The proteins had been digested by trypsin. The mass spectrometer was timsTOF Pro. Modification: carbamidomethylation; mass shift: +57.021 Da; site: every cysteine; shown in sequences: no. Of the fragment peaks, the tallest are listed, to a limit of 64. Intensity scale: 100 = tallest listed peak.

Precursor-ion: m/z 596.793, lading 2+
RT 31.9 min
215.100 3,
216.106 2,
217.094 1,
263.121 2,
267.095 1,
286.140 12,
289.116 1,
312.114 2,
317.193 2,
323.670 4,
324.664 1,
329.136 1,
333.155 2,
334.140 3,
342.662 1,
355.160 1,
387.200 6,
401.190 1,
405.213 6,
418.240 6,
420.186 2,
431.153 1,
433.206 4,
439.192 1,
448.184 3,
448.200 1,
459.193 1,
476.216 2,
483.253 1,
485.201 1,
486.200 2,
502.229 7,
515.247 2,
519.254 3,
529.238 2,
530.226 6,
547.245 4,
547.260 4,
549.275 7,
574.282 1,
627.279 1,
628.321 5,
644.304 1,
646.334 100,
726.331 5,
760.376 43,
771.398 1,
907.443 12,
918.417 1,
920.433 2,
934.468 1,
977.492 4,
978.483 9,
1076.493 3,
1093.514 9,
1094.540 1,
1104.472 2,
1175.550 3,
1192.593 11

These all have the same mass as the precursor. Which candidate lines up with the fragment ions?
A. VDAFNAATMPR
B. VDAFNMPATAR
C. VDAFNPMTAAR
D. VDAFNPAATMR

Answer C: VDAFNPMTAAR.

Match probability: 99%
Explained peaks:
| m/z | ion |
|---|---|
| 646.334 | y6 |
| 760.376 | y7 |
| 907.443 | y8 |
| 286.140 | b3 |
| 978.483 | y9 |
| 1093.514 | y10 |
| 549.275 | y5 |
| 418.240 | y4 |
| 405.213 | a4 |
| 530.226 | b5-NH3 |
| 628.321 | y6-H2O |
| 323.670 | y6²⁺ |
| 547.260 | y10²⁺ |
| 547.245 | b5 |
| 433.206 | b4 |
| 519.254 | a5 |
| 215.100 | b2 |
| 334.140 | internal DAF |
| 448.184 | internal DAFN |
| 1076.493 | y10-NH3 |
| 529.238 | b5-H2O |
| 317.193 | y3 |
| 333.155 | internal AFN |
| 644.304 | b6 |
| 627.279 | b6-NH3 |